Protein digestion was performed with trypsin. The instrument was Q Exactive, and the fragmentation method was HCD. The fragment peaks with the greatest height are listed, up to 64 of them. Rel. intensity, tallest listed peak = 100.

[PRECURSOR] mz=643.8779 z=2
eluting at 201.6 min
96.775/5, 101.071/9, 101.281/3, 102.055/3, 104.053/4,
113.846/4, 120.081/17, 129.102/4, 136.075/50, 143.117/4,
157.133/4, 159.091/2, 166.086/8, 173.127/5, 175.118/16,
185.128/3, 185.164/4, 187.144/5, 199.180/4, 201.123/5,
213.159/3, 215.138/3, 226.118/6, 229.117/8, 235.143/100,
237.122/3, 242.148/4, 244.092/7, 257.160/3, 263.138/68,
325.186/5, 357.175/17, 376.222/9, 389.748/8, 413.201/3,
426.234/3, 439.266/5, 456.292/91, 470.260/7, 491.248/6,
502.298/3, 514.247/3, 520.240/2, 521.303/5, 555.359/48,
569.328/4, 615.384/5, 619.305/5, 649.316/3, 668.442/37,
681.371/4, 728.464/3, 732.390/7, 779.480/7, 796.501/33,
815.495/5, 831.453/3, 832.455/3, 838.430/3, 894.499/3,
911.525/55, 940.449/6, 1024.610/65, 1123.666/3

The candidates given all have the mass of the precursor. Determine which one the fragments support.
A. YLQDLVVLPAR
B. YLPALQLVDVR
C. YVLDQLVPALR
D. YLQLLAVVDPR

C, YVLDQLVPALR.

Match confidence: 0.99
Matched peaks: 175.118 y1 | 456.292 y4 | 555.359 y5 | 668.442 y6 | 796.501 y7 | 911.525 y8 | 1024.610 y9 | 263.138 b2 | 376.222 b3 | 491.248 b4 | 619.305 b5 | 732.390 b6 | 831.453 b7 | 439.266 y4-NH3 | 779.480 y7-NH3 | 894.499 y8-NH3 | 235.143 a2 | 157.133 AL-CO internal | 185.128 AL internal | 185.164 VL-CO internal | 201.123 LD-CO internal | 213.159 VL internal | 229.117 LD internal | 242.148 QL internal | 244.092 DQ internal | 357.175 LDQ internal | 470.260 LDQL internal | 101.071 immonium Q | 136.075 immonium Y